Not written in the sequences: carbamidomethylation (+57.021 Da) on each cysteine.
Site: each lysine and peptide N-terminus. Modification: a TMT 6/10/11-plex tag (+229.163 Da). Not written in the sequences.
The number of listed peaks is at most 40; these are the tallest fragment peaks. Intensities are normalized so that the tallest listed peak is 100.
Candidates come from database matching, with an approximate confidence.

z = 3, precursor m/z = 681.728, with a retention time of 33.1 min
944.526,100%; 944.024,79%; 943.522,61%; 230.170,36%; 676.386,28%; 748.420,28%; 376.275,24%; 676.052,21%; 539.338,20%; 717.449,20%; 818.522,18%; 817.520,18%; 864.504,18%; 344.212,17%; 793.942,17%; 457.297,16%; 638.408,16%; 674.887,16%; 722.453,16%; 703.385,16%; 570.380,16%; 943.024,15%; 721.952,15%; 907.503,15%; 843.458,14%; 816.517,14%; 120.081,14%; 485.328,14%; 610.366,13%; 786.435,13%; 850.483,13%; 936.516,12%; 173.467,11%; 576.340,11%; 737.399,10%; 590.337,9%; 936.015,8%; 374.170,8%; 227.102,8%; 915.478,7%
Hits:
- NILFVINNPEVYK with a sodium ion in place of a proton (+21.982 Da); the site is not settled (confidence 90%)
Protein: Nascent polypeptide-associated complex subunit alpha (CTHT_0014480, G0S1Q9)
Observed mass: 2042.162 Da
Fragment annotation:
| m/z | ion |
|---|---|
| 376.28 | y1 +K |
| 539.34 | y2 +Y |
| 638.41 | y3 +V |
| 737.40 | y10 2+ |
| 793.94 | y11 2+ +L |
| 850.48 | y12 2+ +I |
| 344.21 | b1 +N |
| 457.30 | b2 +I |
| 570.38 | b3 +L |
| 717.45 | b4 +F |
| 816.52 | b5 +V |
| 676.05 | p-NH3 3+ |
| 120.08 | F immonium |
| 230.17 | intact tag |
| 676.39 | p-NH3 3+ isotope |

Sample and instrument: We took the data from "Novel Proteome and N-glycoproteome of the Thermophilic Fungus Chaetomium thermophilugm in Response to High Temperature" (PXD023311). The sample originates from Thermochaetoides thermophila. Experimental condition: strain: CGMCC 3.17990; material: mycelium; medium: CCM medium; time: 3 days growth; temperature: 30, 50 and 55 °C mixed in one TMT set; fraction: 4. The protein sample was treated with trypsin for digestion. Precursors were fragmented using HCD; instrument: Q Exactive Plus.